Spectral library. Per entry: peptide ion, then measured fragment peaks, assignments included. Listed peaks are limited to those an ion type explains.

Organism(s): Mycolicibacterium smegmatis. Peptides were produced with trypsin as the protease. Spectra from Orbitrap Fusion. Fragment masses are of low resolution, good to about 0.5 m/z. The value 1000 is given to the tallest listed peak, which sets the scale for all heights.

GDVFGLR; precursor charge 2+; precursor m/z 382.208
(120.22, 115) = imm F
(145.04, 72) = a2
(156.04, 59) = b2-NH3
(173.09, 116) = b2
(175.15, 604) = y1
(272.12, 83) = b3
(288.19, 74) = y2
(328.22, 125) = y3-NH3
(345.24, 658) = y3
(475.31, 113) = y4-NH3
(492.36, 1000) = y4
(493.30, 155) = y4 iso1
(591.34, 211) = y5
Est. probability: 99%

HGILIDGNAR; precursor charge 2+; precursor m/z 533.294
(167.01, 633) = a2
(175.09, 372) = y1
(195.09, 1000) = b2
(290.12, 445) = b3-H2O
(308.15, 490) = b3
(417.24, 755) = y4
(421.38, 176) = b4
(446.25, 261) = b9²⁺
(524.42, 381) = p-H2O²⁺
(645.37, 284) = y6
(758.50, 495) = y7
(759.41, 170) = y7 iso1
(871.54, 382) = y8
(928.59, 910) = y9
(929.58, 274) = y9 iso1
Est. probability: 99%

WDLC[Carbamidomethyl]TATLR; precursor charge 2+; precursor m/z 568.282
(157.10, 125) = y1-H2O
(175.09, 422) = y1
(274.13, 302) = a2
(288.20, 178) = y2
(302.11, 525) = b2
(389.27, 320) = y3
(460.37, 272) = y4
(559.40, 128) = p-H2O²⁺
(561.35, 722) = y5
(562.34, 178) = y5 iso1
(721.42, 872) = y6
(722.38, 250) = y6 iso1
(834.49, 1000) = y7
(835.44, 200) = y7 iso1
(932.41, 124) = y8-NH3
(949.46, 906) = y8
(950.52, 276) = y8 iso1
Est. probability: 99%